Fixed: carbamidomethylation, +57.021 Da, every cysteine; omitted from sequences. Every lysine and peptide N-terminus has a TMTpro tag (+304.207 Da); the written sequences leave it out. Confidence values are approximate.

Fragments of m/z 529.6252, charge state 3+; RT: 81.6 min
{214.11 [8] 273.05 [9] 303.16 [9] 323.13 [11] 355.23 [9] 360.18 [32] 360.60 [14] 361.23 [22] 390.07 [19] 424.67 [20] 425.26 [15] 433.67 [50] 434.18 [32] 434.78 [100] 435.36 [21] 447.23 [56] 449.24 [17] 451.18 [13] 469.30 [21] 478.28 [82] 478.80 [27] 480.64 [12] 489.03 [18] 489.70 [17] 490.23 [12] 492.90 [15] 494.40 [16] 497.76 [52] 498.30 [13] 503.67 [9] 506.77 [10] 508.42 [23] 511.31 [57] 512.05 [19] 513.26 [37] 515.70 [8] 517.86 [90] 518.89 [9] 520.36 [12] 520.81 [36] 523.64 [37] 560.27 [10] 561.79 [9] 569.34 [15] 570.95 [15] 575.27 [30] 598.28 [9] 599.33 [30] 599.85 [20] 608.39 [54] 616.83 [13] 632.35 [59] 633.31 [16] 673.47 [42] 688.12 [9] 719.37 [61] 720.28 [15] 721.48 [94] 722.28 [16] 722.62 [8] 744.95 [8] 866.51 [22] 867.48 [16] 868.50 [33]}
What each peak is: 303.16 = y2, 360.18 = y7++, 433.67 = y8++, 447.23 = y4, 478.28 = b6++, 497.76 = b7-H2O++, 506.77 = b7++, 523.64 = precursor-H2O+++, 570.95 = b8++, 575.27 = y5, 599.33 = b9++, 608.39 = b3, 632.35 = y6, 633.31 = y6 iso1, 719.37 = y7, 720.28 = y7 iso1, 721.48 = b4, 866.51 = y8, 867.48 = y8 iso1, 868.50 = b5
Assignment: VGFLFSGQGSQR, 0.99
Matched intensity: 46%
Cleavages seen: 8 of 11
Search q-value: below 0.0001
Neutral mass: 1585.854 Da
Residues whose order the peaks leave open: V1-F3, Q11-R12

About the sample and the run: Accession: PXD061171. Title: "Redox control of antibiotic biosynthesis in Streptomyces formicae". Biological source: Streptomyces formicae. Conditions of this sample: material: whole-cell biomass; medium: SFM agar; time: 5 days growth. Peptides were produced with trypsin as the protease. Instrument = Orbitrap Eclipse; fragmentation = CID. Low-resolution MS/MS; allow 0.5 m/z on fragment masses.